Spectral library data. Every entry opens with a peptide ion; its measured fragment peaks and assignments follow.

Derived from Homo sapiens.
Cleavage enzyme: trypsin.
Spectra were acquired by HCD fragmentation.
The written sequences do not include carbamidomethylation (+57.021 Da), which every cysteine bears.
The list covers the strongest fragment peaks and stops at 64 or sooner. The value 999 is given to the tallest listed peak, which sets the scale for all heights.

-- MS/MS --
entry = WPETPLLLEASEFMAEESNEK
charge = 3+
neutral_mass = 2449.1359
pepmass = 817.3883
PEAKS
(101.072 73)
(102.056 343) imm(E)
(104.053 136) imm(M)
(110.072 144)
(120.081 999) imm(F)
(129.103 117) y1-H2O
(130.087 77) y1-NH3
(136.076 108)
(147.113 184) y1
(159.092 83) imm(W)
(175.119 78)
(199.071 123) SE-H2O internal
(201.087 80) EA internal
(201.124 64)
(215.140 60) LE-CO internal
(217.082 136) SE internal
(221.615 65)
(243.134 204) LE internal
(244.093 116) NE internal
(251.122 77)
(252.098 61)
(258.146 62) y2-H2O
(259.093 73) EE internal
(270.109 122)
(276.156 63) y2
(278.153 66)
(328.150 62) PET internal
(384.203 86)
(390.199 166) y3
(475.772 117)
(477.231 269) y4
(497.288 73)
(506.265 63)
(514.230 64) b4
(540.293 148)
(575.812 61)
(576.313 70)
(606.273 254) y5
(610.321 74)
(651.374 60) PETPLL internal
(674.844 63)
(717.307 61) y6-H2O
(724.367 145) b6
(725.386 67)
(735.316 323) y6
(748.393 63)
(806.353 632) y7
(837.451 427) b7
(853.462 64)
(877.434 128)
(922.463 74)
(937.393 383) y8
(950.537 235) b8
(988.466 88)
(1005.492 88)
(1032.497 71)
(1079.581 155) b9
(1084.463 329) y9
(1150.617 77) b10
(1213.503 68) y10
(1219.640 93) b11-H2O
(1300.535 106) y11
(1348.686 70) b12-H2O
(1366.694 112) b12
Assignment confidence: 95%

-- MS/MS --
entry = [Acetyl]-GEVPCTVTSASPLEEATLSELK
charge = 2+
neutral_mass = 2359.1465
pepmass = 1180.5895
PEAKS
(100.051 186)
(110.072 221)
(120.081 249)
(129.103 666) y1-H2O
(130.087 334) y1-NH3
(136.076 240)
(147.113 667) y1
(175.119 291)
(199.181 173)
(201.124 343) TV internal
(227.104 203)
(227.176 223)
(229.093 301)
(229.119 376) EV internal
(240.098 235)
(243.134 187) LE internal
(258.109 317)
(260.197 889) y2
(312.157 191)
(328.162 820)
(332.230 181)
(338.183 621)
(340.187 322) PLE internal
(358.162 193)
(387.153 175)
(389.240 227) y3
(476.271 833) y4
(491.247 171)
(589.359 327) y5
(615.260 273)
(643.363 430)
(690.406 298) y6
(761.445 297) y7
(785.361 519) b7
(851.461 187)
(852.881 230)
(864.943 691)
(886.412 519) b8
(890.484 306) y8
(973.444 194) b9
(1017.010 581) y19 2+
(1044.480 570) b10
(1077.534 270)
(1131.510 999) b11
(1158.574 275)
(1164.614 229)
(1165.622 539)
(1171.586 623) p-H2O 2+
(1209.576 179)
(1229.666 685) y11
(1316.703 438) y12
(1341.651 286) b13
(1387.740 261) y13
(1470.696 355) b14
(1474.766 329) y14
(1575.815 474) y15
(1599.737 248) b15
(1608.776 174)
(1670.771 219) b16
(1704.755 731)
(1716.815 301)
(1772.837 559)
(1805.815 174)
(1808.897 201)
Assignment confidence: 90%

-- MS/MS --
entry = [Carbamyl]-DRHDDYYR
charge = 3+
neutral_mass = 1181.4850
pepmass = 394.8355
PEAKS
(191.103 258)
(203.064 42)
(203.600 49)
(204.092 211)
(205.100 160)
(212.606 884)
(226.602 416) b3 2+
(226.622 88)
(239.610 50)
(248.124 273)
(255.108 88)
(262.613 256)
(272.134 97)
(275.603 171) b4-NH3 2+
(284.116 437) b4 2+
(311.122 44)
(315.140 271) b2
(320.126 165)
(321.156 157) y2-NH3
(332.626 93) b5-H2O 2+
(333.116 229) b5-NH3 2+
(338.181 834) y2
(341.630 620) b5 2+
(342.127 97)
(342.162 48)
(342.490 44)
(374.496 89)
(374.828 98)
(375.474 140)
(375.723 149)
(380.499 351)
(382.975 534)
(383.157 97)
(383.226 505)
(388.833 292) p-H2O 3+
(389.160 532) p-NH3 3+
(391.034 124)
(391.235 73)
(391.639 110)
(434.683 91) y6 2+
(435.174 49) b3-NH3
(443.194 147)
(452.197 222) b3
(458.256 108)
(475.032 49)
(481.532 47)
(482.033 95)
(482.784 52)
(495.277 101)
(495.954 45)
(501.245 999) y3
(503.240 50)
(512.733 45) y7 2+
(518.241 44)
(528.248 42)
(599.253 42)
(614.255 48)
(616.270 547) y4
(619.278 49)
(638.332 187)
(660.351 46)
(665.229 86) b5-NH3
(682.252 133) b5
(731.299 443) y5
Assignment confidence: 99%

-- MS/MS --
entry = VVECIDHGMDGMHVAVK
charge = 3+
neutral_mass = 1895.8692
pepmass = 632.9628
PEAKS
(101.071 85)
(102.055 76) imm(E)
(110.072 704) imm(H)
(120.081 339)
(129.102 672) y1-H2O
(130.086 201) y1-NH3
(136.076 221)
(143.118 65) VA-CO internal
(147.113 339) y1
(159.092 73)
(171.112 72) VA internal
(171.149 999) a2
(173.128 194)
(175.119 233)
(185.092 56)
(187.108 53)
(199.144 311) b2
(199.181 51)
(200.103 54)
(201.123 137) VE-CO internal
(207.113 55)
(212.103 73)
(229.118 58) VE internal
(244.093 51)
(244.165 57)
(245.132 51)
(246.181 73) y2
(272.070 62) EC-H2O internal
(290.080 80) EC internal
(310.150 76)
(317.218 234) y3
(389.149 61) VEC internal
(416.286 81) y4
(474.244 77)
(484.228 64)
(496.229 61)
(550.264 61)
(591.277 87) y11 2+
(605.271 56)
(616.307 80)
(627.251 63)
(628.240 62)
(642.234 108)
(648.796 70) y12 2+
(680.330 61)
(691.765 128)
(718.281 62)
(727.285 158)
(741.404 62) y7
(776.818 111)
(785.350 94) y14 2+
(821.443 57)
(840.872 140) y15-H2O 2+
(849.870 204) y15 2+
(851.390 69)
(878.442 80)
(880.415 63)
(899.402 94) y16 2+
(947.485 104)
(973.427 57)
(987.466 58) y9
(1044.493 155) y10
(1064.523 61)
(1146.394 57)
Assignment confidence: 99%